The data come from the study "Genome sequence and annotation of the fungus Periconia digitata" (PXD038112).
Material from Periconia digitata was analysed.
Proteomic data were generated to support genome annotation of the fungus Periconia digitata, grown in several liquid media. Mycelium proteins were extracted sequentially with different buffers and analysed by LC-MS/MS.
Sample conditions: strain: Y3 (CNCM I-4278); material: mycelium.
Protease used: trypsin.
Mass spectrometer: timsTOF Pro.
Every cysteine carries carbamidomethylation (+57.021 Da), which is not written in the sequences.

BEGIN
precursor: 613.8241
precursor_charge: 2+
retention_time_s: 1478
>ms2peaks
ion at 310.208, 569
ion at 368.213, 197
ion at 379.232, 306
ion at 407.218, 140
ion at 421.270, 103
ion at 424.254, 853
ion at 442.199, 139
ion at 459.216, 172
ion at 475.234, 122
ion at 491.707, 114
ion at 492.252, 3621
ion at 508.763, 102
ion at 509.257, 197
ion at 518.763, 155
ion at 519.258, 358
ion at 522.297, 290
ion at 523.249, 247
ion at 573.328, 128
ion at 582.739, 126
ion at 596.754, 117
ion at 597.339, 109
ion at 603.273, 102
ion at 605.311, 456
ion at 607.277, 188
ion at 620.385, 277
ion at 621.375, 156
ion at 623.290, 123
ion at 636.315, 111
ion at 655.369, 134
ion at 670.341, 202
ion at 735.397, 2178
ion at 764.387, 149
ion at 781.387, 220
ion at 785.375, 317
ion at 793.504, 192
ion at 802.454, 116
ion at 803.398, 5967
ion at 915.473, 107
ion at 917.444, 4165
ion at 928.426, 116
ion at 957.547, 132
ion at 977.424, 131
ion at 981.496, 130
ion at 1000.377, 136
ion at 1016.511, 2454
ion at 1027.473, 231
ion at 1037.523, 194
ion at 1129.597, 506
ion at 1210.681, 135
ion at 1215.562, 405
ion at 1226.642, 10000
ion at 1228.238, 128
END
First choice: PLVNPVDPGYR
Probability: 0.99
PTMs: none
Molecular formula: C56H87N15O16
Bonds covered: 6 of 10
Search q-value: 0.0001
Protein: Maf-like protein (PDIGIT_LOCUS12406, A0A9W4UPU0)
Protein's organism: Periconia digitata
Stretches of unproven order: P5-V6, P8-R11
Identified fragments:
310.208	b3
424.254	b4
475.234	y4-NH3
492.252	y4
508.763	y9^2
605.311	parent-NH3^2
607.277	y5
620.385	b6
735.397	b7
803.398	y7
917.444	y8
1016.511	y9
1129.597	y10
1226.642	parent